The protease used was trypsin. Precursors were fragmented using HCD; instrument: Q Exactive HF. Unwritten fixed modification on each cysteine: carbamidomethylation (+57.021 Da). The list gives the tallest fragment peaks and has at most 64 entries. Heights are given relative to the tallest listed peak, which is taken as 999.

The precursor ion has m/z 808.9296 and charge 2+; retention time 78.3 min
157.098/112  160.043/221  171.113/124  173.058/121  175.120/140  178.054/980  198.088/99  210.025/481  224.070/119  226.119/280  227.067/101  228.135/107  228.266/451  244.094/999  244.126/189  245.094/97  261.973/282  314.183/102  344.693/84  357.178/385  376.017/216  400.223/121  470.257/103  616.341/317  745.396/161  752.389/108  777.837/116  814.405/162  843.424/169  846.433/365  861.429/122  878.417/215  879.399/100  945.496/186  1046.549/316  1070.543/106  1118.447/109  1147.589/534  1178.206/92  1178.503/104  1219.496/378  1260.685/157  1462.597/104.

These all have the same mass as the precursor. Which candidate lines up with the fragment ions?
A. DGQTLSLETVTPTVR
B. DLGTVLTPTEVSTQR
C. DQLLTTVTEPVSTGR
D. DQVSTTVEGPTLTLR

Best fit: C

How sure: very strong
Peak labels: 244.09 [b2], 1147.59 [y11], 357.18 [b3], 846.43 [y8], 616.34 [y6], 1046.55 [y10], 945.50 [y9], 745.40 [y7], 1260.69 [y12], 175.12 [y1], 470.26 [b4], 227.07 [b2-NH3]